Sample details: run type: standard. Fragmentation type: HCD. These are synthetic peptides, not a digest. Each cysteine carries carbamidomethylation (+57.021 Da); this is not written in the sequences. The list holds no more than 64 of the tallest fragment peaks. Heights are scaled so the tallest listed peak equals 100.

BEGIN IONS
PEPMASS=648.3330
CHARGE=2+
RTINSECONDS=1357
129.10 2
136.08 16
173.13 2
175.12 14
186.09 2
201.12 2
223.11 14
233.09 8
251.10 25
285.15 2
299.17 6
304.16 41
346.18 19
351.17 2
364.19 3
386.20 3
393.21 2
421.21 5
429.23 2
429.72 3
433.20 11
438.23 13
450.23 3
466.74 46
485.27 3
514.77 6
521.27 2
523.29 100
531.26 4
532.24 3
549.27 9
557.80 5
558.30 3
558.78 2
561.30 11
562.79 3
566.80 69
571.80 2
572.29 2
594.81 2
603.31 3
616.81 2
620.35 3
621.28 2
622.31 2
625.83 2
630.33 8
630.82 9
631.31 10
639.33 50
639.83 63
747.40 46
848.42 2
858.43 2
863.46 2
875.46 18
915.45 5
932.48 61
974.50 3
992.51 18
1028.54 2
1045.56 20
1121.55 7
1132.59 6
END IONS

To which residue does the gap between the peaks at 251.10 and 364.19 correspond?
A gap of 113.09 fits leucine or isoleucine (L/I), residue mass 113.08.

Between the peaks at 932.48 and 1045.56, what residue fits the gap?
The two peaks differ by 113.08; this matches leucine or isoleucine (L/I), residue mass 113.08.

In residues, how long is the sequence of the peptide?
Number of residues: 11.

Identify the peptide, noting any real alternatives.
YSLGQVSKEER
Confidence: 99%

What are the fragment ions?
175.12 [y1+]; 304.16 [y2+]; 433.20 [y3+]; 561.30 [y4+]; 747.40 [y6+]; 875.46 [y7+]; 438.23 [y7++]; 932.48 [y8+]; 466.74 [y8++]; 1045.56 [y9+]; 523.29 [y9++]; 1132.59 [y10+]; 566.80 [y10++]; 251.10 [b2+]; 364.19 [b3+]; 421.21 [b4+]; 549.27 [b5+]; 863.46 [b8+]; 992.51 [b9+]; 1121.55 [b10+]; 858.43 [y7-NH3+]; 429.72 [y7-NH3++]; 915.45 [y8-NH3+]; 1028.54 [y9-NH3+]; 514.77 [y9-NH3++]; 557.80 [y10-H2O++]; 233.09 [b2-H2O+]; 346.18 [b3-H2O+]; 531.26 [b5-H2O+]; 532.24 [b5-NH3+]; 630.33 [b6-H2O+]; 631.31 [b6-NH3+]; 974.50 [b9-H2O+]; 223.11 [a2+]; 393.21 [a4+]; 521.27 [a5+]; 639.33 [precursor-H2O++]; 639.83 [precursor-NH3++]; 173.13 [internal-SL-CO]; 186.09 [internal-GQ]; 201.12 [internal-SL]; 285.15 [internal-GQV]; 299.17 [internal-LGQ]; 386.20 [internal-SLGQ]; 136.08 [immonium Y]

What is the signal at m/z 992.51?
Ion b9+ is the peak at m/z 992.51: the first 9 residues (YSLGQVSKE), charge 1+.